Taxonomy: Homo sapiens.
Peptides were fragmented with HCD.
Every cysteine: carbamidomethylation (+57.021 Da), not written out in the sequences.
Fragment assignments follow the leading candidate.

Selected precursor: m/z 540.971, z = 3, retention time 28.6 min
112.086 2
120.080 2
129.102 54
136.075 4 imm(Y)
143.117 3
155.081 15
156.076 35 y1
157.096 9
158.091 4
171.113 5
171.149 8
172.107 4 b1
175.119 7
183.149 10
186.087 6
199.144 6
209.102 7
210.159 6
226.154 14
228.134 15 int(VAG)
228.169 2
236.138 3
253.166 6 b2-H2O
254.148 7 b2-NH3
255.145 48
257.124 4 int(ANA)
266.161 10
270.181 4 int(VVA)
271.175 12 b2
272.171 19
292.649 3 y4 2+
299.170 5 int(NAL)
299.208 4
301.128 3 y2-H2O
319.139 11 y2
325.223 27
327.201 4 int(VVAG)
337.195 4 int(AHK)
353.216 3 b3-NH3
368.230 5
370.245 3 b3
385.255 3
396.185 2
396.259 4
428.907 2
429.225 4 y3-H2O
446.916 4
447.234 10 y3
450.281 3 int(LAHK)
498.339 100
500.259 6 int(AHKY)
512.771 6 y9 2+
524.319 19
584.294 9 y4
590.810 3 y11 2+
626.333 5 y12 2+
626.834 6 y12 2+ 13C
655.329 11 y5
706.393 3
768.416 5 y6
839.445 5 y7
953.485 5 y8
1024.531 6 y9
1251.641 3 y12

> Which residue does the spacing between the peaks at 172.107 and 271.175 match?
gap=99.068; residue=valine (V); residue mass=99.068

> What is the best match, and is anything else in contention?
* (+43.01)-KVVAGVANALAHKYH [very high]

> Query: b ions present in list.
b1, b2 and b3.

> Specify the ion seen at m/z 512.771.
Ion: y9 2+. m/z: 512.771. Corresponds to the last 9 residues (ANALAHKYH), charge 2+.